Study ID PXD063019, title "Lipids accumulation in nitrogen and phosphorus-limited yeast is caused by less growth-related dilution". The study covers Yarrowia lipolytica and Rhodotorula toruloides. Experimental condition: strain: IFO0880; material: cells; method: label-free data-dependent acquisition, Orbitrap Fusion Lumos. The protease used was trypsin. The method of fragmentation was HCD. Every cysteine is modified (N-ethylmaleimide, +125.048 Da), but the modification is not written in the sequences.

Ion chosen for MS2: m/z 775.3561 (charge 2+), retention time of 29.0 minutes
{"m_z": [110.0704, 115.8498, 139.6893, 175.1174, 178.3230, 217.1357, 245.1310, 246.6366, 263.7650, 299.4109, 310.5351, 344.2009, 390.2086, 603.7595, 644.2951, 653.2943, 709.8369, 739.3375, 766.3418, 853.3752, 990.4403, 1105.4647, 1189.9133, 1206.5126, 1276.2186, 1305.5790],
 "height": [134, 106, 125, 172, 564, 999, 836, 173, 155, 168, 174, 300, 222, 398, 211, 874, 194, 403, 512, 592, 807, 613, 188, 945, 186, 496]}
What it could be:
1) MIVTDHNYGEGSAR	confident
PTMs: none | Calculated mass: 1548.6991 Da | Precursor mass error: -0.9 ppm | Explained intensity: 78% | Cleavages seen: 9 of 13 | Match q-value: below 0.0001 | Precursor neutral mass: 1548.698 Da | Cleavage: one end was not made by the enzyme
Identified fragments:
m/z 175.1174: y1
m/z 390.2086: y4
m/z 739.3375: y7
m/z 853.3752: y8
m/z 990.4403: y9
m/z 1105.4647: y10
m/z 1206.5126: y11
m/z 603.7595: y11^2
m/z 1305.5790: y12
m/z 653.2943: y12^2
m/z 709.8369: y13^2
m/z 245.1310: b2
m/z 344.2009: b3
m/z 644.2951: y12-H2O^2
m/z 217.1357: a2
m/z 110.0704: immonium H